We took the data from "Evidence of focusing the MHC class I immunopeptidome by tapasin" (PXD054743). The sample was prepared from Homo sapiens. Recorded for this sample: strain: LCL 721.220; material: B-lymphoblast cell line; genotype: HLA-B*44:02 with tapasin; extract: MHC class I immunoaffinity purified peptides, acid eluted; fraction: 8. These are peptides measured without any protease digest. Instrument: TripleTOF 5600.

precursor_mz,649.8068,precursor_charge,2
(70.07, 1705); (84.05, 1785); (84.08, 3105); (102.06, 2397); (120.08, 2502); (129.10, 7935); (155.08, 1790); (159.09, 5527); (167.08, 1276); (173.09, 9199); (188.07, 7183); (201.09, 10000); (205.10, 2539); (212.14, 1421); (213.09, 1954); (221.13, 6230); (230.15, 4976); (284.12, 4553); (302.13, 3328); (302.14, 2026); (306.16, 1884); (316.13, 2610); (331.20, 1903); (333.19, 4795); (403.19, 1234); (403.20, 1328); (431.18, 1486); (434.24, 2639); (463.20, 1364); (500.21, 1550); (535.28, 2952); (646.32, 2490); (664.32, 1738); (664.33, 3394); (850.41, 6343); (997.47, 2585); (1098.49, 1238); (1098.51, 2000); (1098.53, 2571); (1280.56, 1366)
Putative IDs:
1) AETFWETTKW	very high, 99%
PTMs: none
Calculated mass: 1297.5979 Da
Share of listed intensity explained: 59%
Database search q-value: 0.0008
Protein: Tripeptidyl-peptidase 2 (TPP2, P29144)
Position in protein: 1164-1173
Order not fixed by the main ion series: A1-E2
Explained peaks:
120.08: immonium F
159.09: immonium W
173.09: a2
201.09: b2
205.10: y1
212.14: internal TK-H2O
230.15: internal TK
284.12: b3-H2O
302.13: b3
331.20: internal TTK
333.19: y2
431.18: b4-H2O
434.24: y3
463.20: internal FWE
535.28: y4
646.32: y5-H2O
664.33: y5
850.41: y6
997.47: y7
1098.53: y8